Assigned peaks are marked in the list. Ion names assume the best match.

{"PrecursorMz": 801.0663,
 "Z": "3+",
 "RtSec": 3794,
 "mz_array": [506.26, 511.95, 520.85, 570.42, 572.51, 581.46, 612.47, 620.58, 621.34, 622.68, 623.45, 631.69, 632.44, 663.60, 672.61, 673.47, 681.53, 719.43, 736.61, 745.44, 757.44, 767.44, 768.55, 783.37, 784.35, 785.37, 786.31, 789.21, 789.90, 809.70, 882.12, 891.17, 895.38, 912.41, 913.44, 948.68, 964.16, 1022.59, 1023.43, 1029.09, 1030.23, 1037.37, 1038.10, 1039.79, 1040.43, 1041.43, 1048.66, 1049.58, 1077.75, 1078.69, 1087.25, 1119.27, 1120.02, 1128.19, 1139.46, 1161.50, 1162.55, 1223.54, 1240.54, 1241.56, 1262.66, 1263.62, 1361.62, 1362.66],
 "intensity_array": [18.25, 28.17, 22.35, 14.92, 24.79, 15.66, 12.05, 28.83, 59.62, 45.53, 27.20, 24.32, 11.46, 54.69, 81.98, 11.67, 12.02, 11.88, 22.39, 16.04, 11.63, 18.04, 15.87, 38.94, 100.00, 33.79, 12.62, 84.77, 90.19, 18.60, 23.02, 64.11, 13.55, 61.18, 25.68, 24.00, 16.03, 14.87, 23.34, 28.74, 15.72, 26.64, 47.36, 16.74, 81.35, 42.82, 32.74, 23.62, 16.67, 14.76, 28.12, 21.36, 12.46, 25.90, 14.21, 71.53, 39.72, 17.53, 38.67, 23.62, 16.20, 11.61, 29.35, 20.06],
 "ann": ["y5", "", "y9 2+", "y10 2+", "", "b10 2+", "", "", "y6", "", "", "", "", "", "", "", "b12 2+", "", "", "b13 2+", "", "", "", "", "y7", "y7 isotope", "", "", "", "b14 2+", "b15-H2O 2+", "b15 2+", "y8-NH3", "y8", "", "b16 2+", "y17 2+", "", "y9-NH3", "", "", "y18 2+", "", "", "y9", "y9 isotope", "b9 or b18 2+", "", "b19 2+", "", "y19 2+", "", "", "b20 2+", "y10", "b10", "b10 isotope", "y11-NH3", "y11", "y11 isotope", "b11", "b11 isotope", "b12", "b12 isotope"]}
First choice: DLVFTKENTITVQQYDSNGTK - high, 99%
Modifications: none; Elemental formula: C104H165N27O38; Bonds covered: 12 of 20; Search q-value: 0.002; Organism: Borreliella burgdorferi

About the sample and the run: Material from Borreliella burgdorferi was analysed. Cell lysate separated on 10-40% glycerol gradient into 20 fractions; filter-aided SDS/urea digestion with trypsin, C18 desalting; nanoAcquity BEH C18 nanoLC, LTQ Orbitrap Velos, top-10 data-dependent CID, label-free. The sample: run type: fraction series; strain: B31-5A4; material: cell lysate; medium: BSK-II medium; extract: glycerol gradient 10-40% fraction; fraction: fraction 2. Digestion protease: trypsin. Acquisition details: instrument LTQ Orbitrap Velos, fragmentation CID. The fragment scans are low resolution (about ±0.5 m/z).